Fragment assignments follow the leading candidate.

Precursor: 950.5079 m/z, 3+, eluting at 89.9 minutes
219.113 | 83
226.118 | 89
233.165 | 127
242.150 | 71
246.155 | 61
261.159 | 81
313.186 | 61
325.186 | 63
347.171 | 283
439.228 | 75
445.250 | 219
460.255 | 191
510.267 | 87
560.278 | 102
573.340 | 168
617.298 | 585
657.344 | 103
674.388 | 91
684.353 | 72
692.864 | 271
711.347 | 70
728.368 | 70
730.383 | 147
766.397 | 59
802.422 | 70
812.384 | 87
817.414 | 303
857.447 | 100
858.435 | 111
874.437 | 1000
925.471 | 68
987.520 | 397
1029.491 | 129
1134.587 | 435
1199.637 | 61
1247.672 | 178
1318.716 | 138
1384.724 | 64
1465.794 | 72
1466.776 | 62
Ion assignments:
y2 246.16
y4 445.25
y5 560.28
y6 617.30
y7 730.38
y8 817.41
y9 874.44
y10 987.52
y11 1134.59
y12 1247.67
y13 1318.72
b2 219.11
b3 347.17
b4 460.26
b5 573.34
b6 674.39
b11 1199.64
b13 1384.72
b8-H2O 857.45
b8-NH3 858.44
int(PQ) 226.12
int(IF-CO) 233.17
int(QI) 242.15
int(IF) 261.16
int(AQI) 313.19
int(PQV) 325.19
int(NPQV) 439.23
int(PQVNA) 510.27
Peptide matches:
- FAQILTSNPQVNAFAIFIGSLGDQAAR	99%
Formula: C129H201N35O38
Precursor mass error: +5.2 ppm
Explained intensity: 83%
Protein: von Willebrand factor A domain-containing protein 8 (Vwa8, A0A0G2K3W1)
Organism: Rattus norvegicus
Precursor neutral mass: 2848.502 Da

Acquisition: The sample derives from Rattus norvegicus. The sample: material: cardiac mitochondria; treatment: ex vivo ischemia-reperfusion; medium: hyperglycemic Krebs-Henseleit buffer. Enzyme used for proteolysis: trypsin. Mass spectrometer: Q Exactive HF.